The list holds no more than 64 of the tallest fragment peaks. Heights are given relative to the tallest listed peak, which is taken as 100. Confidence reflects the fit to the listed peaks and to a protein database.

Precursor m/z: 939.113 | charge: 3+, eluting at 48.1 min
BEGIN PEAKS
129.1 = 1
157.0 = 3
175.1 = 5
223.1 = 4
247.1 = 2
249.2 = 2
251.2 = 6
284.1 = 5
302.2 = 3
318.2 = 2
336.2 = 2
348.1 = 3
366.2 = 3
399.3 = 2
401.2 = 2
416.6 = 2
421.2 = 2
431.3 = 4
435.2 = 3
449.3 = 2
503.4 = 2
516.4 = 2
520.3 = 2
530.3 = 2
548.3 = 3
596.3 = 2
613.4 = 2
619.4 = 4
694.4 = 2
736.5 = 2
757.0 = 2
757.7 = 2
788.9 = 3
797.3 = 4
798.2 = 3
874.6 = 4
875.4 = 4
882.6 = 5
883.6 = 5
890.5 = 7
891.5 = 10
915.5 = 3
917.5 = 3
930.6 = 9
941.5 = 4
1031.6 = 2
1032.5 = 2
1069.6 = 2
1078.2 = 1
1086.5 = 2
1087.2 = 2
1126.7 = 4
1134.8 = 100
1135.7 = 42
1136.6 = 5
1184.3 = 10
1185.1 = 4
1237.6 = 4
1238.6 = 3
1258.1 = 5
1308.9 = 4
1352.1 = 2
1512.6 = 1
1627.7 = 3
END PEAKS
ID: LSTFVPYQDRGGQEPAGAGSPSPPEDR [good]
Molecular formula: C121H183N35O43; Matched intensity: 47%; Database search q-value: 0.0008; Protein match: Protocadherin 1 (Pcdh1, F7BJK1); Observed mass: 2814.317 Da; Order not fixed by the main ion series: L1-T3, P6-E14, P15-A18, G19-S20, P21-S22, P23-D26
What each peak is: 157.0 = y1-H2O; 175.1 = y1; 284.1 = b3-H2O; 302.2 = b3; 421.2 = a4; 431.3 = b4-H2O; 449.3 = b4; 520.3 = a5; 530.3 = b5-H2O; 548.3 = b5; 613.4 = y5; 619.4 = y13^2; 797.3 = y7; 941.5 = y9; 1134.8 = y22^2; 1184.3 = y23^2; 1237.6 = y13; 1238.6 = y13+i

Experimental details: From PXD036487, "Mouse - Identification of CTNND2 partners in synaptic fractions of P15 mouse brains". The sample analysed here came from Mus musculus. Recorded for this sample: strain: Swiss; material: brain synaptic membrane fraction; time: postnatal day 15. The digest was prepared with trypsin. MS/MS on Orbitrap Fusion, fragmentation by HCD. Fragment masses are of low resolution, good to about 0.5 m/z.